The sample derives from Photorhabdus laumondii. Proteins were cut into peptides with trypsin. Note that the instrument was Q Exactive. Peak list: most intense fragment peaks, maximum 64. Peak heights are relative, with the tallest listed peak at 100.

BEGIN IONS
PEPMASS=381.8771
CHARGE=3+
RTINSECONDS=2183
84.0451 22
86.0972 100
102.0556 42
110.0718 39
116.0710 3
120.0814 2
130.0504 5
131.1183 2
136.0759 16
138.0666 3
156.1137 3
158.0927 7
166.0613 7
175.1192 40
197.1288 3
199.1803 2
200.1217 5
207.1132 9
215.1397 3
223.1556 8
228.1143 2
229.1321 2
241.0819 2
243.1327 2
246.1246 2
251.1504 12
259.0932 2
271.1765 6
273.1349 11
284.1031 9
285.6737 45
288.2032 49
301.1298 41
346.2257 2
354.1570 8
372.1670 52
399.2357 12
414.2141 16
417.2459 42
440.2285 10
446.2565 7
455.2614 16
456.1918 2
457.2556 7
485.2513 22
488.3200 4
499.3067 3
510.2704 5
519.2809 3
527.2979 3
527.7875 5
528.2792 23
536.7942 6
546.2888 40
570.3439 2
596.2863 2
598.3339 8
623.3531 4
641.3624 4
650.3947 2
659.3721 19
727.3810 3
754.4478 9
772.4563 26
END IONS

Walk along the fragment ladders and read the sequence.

In neutral form, the 3+ precursor at m/z 381.8771 has a mass of 1142.609 Da.

y fragments, read from the C-terminus, starting with one water and one proton (19.018):
y1 175.1192: +156.1014 = R
y2 288.2032: +113.0840 = L/I
y3 417.2459: +129.0427 = E
y4 546.2888: +129.0429 = E
y5 659.3721: +113.0833 = L/I
y6 772.4563: +113.0842 = L/I
Spacing between the final y ion and MH+: 371.16 = a stretch that the mass alone does not identify

Take a proton (1.007) as the start and read the b series from the N-terminus:
b? 372.1670: +371.1597 = a stretch that the mass alone does not identify
b? 485.2513: +113.0843 = L/I
b? 598.3339: +113.0826 = L/I
b? 727.3810: +129.0471 = E
Last b ion to whole peptide (MH+, less water): 398.23 = a stretch that the mass alone does not identify

These singly charged ions give only part of the sequence: [gap 371.1597]LLEELR. Mass does not tell L from I, so L stands for either.

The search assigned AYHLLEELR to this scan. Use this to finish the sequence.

Gap 371.1597 -> AYH (371.159)
Total: 1142.608 Da calculated, 1142.609 Da from the precursor.

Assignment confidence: 99%
Labelled peaks:
84.0451: imm(E-H2O)
86.0972: imm(L/I)
102.0556: imm(E)
110.0718: imm(H)
136.0759: imm(Y)
158.0927: y1-NH3+
175.1192: y1+
200.1217: y3-H2O++
207.1132: a2+
215.1397: internal LE-CO
223.1556: internal HL-CO
241.0819: internal EE-H2O
243.1327: internal LE
251.1504: internal HL
259.0932: internal EE
271.1765: y2-NH3+
273.1349: internal YH-CO
288.2032: y2+
301.1298: internal YH
354.1570: b3-H2O+
372.1670: b3+
399.2357: y3-H2O+
414.2141: internal YHL
417.2459: y3+
446.2565: y7-H2O++
455.2614: y7++
457.2556: a4+
485.2513: b4+
527.2979: internal YHLL
527.7875: y8-H2O++
528.2792: y4-H2O+
536.7942: y8++
546.2888: y4+
570.3439: a5+
598.3339: b5+
641.3624: y5-H2O+
659.3721: y5+
727.3810: b6+
754.4478: y6-H2O+
772.4563: y6+